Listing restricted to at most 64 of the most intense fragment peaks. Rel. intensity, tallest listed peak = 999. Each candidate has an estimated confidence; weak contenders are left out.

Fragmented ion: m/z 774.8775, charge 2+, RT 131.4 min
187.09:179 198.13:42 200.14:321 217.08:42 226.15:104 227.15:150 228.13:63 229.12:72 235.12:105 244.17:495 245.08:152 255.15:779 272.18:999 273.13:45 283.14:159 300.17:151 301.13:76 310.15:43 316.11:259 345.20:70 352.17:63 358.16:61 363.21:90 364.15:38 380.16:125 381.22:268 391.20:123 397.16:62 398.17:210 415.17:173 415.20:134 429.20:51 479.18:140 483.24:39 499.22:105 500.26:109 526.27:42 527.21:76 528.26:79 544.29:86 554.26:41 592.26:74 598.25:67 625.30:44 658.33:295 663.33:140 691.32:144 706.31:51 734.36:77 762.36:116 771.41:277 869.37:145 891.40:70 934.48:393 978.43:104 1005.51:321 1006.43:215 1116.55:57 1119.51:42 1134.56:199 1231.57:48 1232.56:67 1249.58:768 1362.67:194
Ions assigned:
m/z 364.15: b3
m/z 479.18: b4
m/z 528.26: b9^2
Hits:
  YAEDPHKLTTAM(+15.99)R (0.90)
Mods: oxidation on M12; Chemical formula: C66H105N19O22S; Calculated mass: 1547.7402 Da; Mass error: +0.1 ppm; Share of listed intensity explained: 2%; Backbone bonds with an ion: 3 of 12; From protein: Adenylylsulfate reductase, alpha subunit (apsA, Q8KE27); Protein positions: 323-335; Order taken from the database: Y1-E3, P5-T9, T10-R13

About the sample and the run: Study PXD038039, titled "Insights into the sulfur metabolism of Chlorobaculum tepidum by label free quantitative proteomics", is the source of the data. Source species: Chlorobaculum tepidum TLS. Recorded for this sample: material: whole cell lysate; time: 40 hours post incubation. The enzyme used for digestion was trypsin. Acquired with HCD fragmentation.